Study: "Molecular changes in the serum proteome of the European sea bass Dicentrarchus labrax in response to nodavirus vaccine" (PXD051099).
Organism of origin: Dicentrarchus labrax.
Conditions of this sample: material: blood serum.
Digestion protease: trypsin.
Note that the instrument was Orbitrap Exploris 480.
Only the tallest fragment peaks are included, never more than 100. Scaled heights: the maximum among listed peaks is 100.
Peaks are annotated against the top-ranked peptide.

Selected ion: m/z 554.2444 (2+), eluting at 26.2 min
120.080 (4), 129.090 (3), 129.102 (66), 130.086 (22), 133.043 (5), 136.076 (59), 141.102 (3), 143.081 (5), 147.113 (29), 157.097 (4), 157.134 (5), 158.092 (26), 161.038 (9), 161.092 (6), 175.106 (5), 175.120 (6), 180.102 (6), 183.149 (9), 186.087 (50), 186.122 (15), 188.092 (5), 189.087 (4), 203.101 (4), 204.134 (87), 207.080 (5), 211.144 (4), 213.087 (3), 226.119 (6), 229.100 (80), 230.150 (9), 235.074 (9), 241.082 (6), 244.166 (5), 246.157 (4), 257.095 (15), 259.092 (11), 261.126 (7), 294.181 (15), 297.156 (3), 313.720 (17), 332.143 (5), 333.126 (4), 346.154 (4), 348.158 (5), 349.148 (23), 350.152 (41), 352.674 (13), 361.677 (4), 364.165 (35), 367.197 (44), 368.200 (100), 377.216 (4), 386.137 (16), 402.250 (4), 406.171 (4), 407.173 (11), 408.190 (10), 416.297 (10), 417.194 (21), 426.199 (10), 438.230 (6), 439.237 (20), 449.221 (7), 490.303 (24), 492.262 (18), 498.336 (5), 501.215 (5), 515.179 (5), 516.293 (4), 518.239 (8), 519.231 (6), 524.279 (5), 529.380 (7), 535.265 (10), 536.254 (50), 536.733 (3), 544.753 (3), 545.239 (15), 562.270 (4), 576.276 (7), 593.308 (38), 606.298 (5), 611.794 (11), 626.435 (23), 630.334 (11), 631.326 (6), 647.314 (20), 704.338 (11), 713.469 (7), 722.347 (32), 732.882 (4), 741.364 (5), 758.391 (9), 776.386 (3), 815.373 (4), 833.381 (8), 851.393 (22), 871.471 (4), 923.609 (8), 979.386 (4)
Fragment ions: 147.11 -> y1 +K, 204.13 -> y2 +G, 364.17 -> y3 +C[+57.0215], 492.26 -> y4 +K, 593.31 -> y5 +T, 297.16 -> y5++, 722.35 -> y6 +E, 361.68 -> y6++, 851.39 -> y7 +E, 426.20 -> y7++, 257.10 -> b2 +C[+39.9949]I, 386.14 -> b3 +E, 515.18 -> b4 +E, 129.10 -> y1-H2O, 130.09 -> y1-NH3, 186.12 -> y2-H2O, 346.15 -> y3-H2O, 576.28 -> y5-NH3, 704.34 -> y6-H2O, 352.67 -> y6-H2O++, 833.38 -> y7-H2O, 417.19 -> y7-H2O++, 229.10 -> a2, 545.24 -> p-H2O++, 133.04 -> imm C(cam)
Ranked matches:
1. C[+39.9949]IEETKC[+57.0215]GK	more likely than not
Measured neutral mass: 1106.474 Da